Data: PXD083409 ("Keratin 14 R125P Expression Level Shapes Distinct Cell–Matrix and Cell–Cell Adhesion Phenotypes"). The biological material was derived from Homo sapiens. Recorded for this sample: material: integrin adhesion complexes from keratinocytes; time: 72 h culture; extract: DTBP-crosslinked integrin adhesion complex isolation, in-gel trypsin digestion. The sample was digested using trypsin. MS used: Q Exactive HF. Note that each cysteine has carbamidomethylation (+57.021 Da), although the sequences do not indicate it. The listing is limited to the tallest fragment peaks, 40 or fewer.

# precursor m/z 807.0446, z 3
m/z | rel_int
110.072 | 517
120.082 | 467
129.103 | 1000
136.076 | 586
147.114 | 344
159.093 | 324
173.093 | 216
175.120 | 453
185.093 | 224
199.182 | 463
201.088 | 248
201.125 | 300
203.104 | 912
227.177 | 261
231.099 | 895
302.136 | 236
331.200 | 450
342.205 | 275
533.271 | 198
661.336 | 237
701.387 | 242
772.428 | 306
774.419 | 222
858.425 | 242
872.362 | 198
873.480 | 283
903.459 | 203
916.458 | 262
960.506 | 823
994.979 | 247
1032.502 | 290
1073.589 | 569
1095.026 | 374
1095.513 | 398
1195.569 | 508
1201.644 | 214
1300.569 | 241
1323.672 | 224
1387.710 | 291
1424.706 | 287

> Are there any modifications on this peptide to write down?
Yes. The peptide carries the following: deamidation on Q16.

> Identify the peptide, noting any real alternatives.
TEAESWYQTKYEELQQ(deam)TAGR
Confidence: 90%

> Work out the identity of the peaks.
m/z 136.076: immonium Y
m/z 159.093: immonium W
m/z 173.093: internal-TA
m/z 175.120: y1
m/z 201.088: internal-EA
m/z 203.104: a2
m/z 231.099: b2
m/z 302.136: b3
m/z 533.271: y5
m/z 661.336: y6
m/z 774.419: y7
m/z 858.425: y14^2
m/z 903.459: y8
m/z 994.979: y16^2
m/z 1032.502: y9
m/z 1095.026: y18^2
m/z 1195.569: y10
m/z 1323.672: y11
m/z 1424.706: y12

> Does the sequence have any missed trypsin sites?
1 missed: after K10.

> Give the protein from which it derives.
Keratin, type II cytoskeletal 5 (KRT5, P13647), residues 355 to 374.

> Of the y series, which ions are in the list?
y1, y5, y6, y7, y8, y9, y10, y11, y12, y14, y16 and y18.